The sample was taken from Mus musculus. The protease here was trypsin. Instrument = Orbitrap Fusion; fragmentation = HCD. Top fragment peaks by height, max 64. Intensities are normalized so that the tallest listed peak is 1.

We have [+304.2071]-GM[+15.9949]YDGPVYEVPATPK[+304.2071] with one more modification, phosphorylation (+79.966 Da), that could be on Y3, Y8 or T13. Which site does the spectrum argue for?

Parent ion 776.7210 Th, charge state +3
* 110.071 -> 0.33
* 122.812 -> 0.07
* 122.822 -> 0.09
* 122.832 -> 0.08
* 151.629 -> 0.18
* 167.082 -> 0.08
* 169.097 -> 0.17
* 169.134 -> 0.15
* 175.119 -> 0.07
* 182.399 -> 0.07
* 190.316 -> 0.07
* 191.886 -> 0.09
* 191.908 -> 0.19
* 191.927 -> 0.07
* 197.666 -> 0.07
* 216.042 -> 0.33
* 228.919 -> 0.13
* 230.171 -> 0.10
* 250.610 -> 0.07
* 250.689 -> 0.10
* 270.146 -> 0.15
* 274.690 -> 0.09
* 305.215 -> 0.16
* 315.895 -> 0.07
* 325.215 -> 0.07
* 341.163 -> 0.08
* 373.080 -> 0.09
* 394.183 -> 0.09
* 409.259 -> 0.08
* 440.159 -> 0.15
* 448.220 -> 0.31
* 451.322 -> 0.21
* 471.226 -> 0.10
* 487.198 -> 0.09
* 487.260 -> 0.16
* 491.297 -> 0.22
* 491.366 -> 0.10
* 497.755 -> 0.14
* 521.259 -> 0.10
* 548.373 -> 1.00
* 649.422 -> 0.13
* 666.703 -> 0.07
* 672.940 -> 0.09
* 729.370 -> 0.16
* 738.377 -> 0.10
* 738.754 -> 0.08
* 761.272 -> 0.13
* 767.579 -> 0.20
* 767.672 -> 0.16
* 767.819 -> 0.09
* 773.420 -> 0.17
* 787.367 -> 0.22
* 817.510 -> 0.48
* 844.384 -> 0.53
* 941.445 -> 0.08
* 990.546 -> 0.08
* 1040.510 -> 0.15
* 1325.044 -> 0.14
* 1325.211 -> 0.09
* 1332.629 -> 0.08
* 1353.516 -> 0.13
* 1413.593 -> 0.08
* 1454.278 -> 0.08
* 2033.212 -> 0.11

Y8, not Y3, is consistent with b4 at 787.367, b5 at 844.384 and b7 at 1040.510. The site that agrees with y5^2 at 409.259, y3 at 649.422 and y5 at 817.510 is Y8 and not T13. Site assignment: Y8 ([+304.2071]-GM[+15.9949]YDGPVY[+79.9663]EVPATPK[+304.2071]).

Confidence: firm, 99%
Annotated peaks: {"548.373": "y2", "844.384": "b5", "817.510": "y5", "216.042": "Y(ph) immonium", "787.367": "b4", "451.322": "y1", "305.215": "whole tag", "270.146": "PAT internal", "1040.510": "b7", "440.159": "PVY[+79.9663] internal", "649.422": "y3", "274.690": "y2^2", "409.259": "y5^2", "941.445": "b6", "325.215": "y3^2"}